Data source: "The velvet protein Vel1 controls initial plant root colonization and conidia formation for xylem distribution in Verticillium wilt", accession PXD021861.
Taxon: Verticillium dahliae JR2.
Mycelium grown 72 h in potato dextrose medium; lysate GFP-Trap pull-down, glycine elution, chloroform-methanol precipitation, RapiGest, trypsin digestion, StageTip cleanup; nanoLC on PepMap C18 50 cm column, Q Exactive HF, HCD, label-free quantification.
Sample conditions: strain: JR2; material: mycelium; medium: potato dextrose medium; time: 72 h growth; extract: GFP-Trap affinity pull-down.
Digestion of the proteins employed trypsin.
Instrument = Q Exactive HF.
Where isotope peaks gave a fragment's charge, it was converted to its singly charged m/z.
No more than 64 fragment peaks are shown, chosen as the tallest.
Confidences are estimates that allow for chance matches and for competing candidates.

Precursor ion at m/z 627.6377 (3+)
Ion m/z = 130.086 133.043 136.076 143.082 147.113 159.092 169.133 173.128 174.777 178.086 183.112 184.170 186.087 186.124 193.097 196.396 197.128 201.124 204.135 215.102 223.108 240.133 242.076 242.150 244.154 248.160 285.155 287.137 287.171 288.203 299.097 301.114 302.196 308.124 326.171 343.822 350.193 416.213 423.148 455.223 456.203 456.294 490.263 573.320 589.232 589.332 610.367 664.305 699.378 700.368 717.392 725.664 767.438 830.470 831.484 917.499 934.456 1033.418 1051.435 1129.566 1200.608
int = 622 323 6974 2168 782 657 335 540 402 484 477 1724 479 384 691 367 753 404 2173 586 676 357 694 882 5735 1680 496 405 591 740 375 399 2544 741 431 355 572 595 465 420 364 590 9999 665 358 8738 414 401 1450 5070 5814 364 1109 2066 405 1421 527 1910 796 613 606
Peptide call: AAVDSGYADNSLQVGQTGK
Confidence: 99%
Mods: none
Theoretical neutral mass: 1879.8912 Da
Backbone bonds with an ion: 9 of 18
Measured neutral mass: 1879.891 Da
Peak labels:
- y1-NH3, 130.086
- imm(Y), 136.076
- b2, 143.082
- y1, 147.113
- SL-CO internal, 173.128
- SL-H2O internal, 183.112
- GQ internal, 186.087
- y2-H2O, 186.124
- SL internal, 201.124
- y2, 204.135
- VD internal, 215.102
- b3, 242.150
- QVG internal, 285.155
- GQT internal, 287.137
- y3-H2O, 287.171
- ADN internal, 301.114
- SGY internal, 308.124
- y7-H2O²⁺, 350.193
- y4-NH3, 416.213
- DSGY internal, 423.148
- y5, 490.263
- y6, 589.332
- y7-H2O, 699.378
- y7-NH3, 700.368
- y7, 717.392
- y8, 830.470
- y9, 917.499
- b11-H2O, 1033.418
- b11, 1051.435